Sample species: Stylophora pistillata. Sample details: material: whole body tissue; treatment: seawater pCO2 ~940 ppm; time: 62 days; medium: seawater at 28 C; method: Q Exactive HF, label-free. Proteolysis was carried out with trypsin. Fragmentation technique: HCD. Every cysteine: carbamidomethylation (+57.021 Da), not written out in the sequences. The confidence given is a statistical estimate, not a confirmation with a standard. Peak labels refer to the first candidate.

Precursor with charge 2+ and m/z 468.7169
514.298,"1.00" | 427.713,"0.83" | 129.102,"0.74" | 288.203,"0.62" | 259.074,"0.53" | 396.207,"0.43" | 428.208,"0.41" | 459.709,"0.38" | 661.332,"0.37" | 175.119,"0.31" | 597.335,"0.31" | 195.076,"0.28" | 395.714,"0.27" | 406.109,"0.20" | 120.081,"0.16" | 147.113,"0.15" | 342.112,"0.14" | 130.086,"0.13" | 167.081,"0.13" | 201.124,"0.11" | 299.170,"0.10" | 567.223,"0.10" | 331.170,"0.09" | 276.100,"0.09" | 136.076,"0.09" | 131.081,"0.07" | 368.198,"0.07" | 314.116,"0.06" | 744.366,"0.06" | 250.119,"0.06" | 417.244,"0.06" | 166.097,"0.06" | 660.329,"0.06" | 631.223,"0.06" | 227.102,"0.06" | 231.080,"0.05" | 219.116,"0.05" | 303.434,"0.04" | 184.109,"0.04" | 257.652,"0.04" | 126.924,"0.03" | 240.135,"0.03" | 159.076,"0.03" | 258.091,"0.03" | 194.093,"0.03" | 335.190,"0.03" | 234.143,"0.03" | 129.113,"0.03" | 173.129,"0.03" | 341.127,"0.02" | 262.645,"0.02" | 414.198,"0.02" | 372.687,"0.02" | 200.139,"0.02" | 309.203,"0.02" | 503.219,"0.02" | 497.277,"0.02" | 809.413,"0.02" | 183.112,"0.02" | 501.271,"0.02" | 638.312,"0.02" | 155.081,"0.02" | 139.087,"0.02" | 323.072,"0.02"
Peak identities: y1 175.119 | y2 288.203 | y3 417.244 | y4 514.298 | y4(2+) 257.652 | y5 661.332 | y5(2+) 331.170 | b2 276.100 | y5-CH4SO 597.335 | y5-CH4SO(2+) 299.170 | y6-CH4SO 744.366 | b2-H2O 258.091 | b2-NH3 259.074 | b3-NH3 406.109 | b5-H2O 631.223 | parent-H2O(2+) 459.709 | int(PE) 227.102 | Imm-R 129.113
Proposed peptide: QM(ox)M(ox)PEIR
Reliability: very strong
Other possibilities: none found
Modified residues: oxidation on M2 and oxidation on M3 | Molecular formula: C37H65N11O13S2 | Precursor error: -1.3 ppm | Explained intensity: 46% | Organism: Stylophora pistillata